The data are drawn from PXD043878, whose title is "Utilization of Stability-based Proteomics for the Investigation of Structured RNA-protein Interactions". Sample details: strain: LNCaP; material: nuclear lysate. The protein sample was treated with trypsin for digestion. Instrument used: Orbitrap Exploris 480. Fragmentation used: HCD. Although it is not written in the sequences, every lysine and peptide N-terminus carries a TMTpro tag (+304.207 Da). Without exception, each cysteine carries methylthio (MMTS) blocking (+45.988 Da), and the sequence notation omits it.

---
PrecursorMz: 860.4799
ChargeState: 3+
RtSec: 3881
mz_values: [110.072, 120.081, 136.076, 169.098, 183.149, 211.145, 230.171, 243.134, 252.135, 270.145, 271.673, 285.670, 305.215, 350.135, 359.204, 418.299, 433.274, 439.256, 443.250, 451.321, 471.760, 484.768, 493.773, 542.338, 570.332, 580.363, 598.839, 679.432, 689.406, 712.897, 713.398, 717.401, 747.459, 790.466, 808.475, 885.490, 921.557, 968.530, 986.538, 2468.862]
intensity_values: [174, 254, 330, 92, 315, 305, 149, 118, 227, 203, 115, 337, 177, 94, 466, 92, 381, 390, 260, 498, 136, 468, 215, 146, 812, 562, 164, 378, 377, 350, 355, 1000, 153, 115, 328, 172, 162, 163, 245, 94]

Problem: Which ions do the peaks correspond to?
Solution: 451.321 = y1 | 580.363 = y2 | 679.432 = y3 | 808.475 = y4 | 921.557 = y5 | 433.274 = b1 | 570.332 = b2 | 285.670 = b2++ | 717.401 = b3 | 359.204 = b3++ | 885.490 = b5 | 443.250 = b5++ | 986.538 = b6 | 493.773 = b6++ | 598.839 = b8++ | 712.897 = b10++ | 790.466 = y4-H2O | 968.530 = b6-H2O | 484.768 = b6-H2O++ | 542.338 = a2 | 689.406 = a3 | 169.098 = int(PA) | 183.149 = int(PL-CO) | 211.145 = int(PL) | 243.134 = int(LE) | 252.135 = int(PAT-H2O) | 270.145 = int(PAT) | 350.135 = int(DYA) | 439.256 = int(PLLD) | 110.072 = H immonium | 120.081 = F immonium | 136.076 = Y immonium | 305.215 = intact tag | 713.398 = b10++ isotope

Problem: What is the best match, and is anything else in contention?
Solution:
1. QHFPATPLLDYALEVEK: 99%